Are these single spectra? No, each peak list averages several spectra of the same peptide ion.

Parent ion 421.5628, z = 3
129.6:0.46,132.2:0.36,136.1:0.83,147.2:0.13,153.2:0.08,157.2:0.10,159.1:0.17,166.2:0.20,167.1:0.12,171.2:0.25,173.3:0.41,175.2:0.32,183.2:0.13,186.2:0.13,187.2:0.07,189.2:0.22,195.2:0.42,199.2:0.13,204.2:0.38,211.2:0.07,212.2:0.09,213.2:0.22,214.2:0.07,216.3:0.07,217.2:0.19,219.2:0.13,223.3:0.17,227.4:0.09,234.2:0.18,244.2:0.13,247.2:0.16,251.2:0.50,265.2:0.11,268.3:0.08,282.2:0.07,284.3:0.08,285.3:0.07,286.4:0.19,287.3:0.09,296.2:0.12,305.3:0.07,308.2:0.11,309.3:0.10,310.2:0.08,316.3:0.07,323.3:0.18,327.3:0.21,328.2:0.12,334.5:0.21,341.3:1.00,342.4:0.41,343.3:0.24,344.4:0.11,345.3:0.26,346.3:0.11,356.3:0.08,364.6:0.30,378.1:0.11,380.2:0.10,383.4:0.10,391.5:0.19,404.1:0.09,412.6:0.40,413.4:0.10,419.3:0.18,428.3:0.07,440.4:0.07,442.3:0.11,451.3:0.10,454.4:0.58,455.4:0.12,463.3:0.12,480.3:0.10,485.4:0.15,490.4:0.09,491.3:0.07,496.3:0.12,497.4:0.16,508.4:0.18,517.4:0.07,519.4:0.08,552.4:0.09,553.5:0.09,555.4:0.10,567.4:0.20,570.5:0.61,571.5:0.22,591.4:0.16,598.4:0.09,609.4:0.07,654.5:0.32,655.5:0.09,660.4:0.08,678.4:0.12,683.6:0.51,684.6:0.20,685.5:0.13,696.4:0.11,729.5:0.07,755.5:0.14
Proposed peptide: KSEYTSIIHGK (very high, 99%)
Modifications: none
Calculated mass: 1261.6667 Da
Cleavages seen: 9 of 10
Annotated peaks:
341.3  y3
136.1  Imm-Y
454.4  y4
173.3  b3++
204.2  y2
654.5  y6
345.3  b3
567.4  y5
508.4  b4
323.3  y3-H2O
755.5  y7
147.2  y1
186.2  y2-H2O
199.2  b2-NH3
455.4  y4 isotope
696.4  b6
655.5  y6 isotope
284.3  y5++
216.3  b2
305.3  b5++
609.4  b5

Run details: Taxon: Zea mays. Which fragmentation method? HCD. Fragment m/z values are accurate only to about 0.5.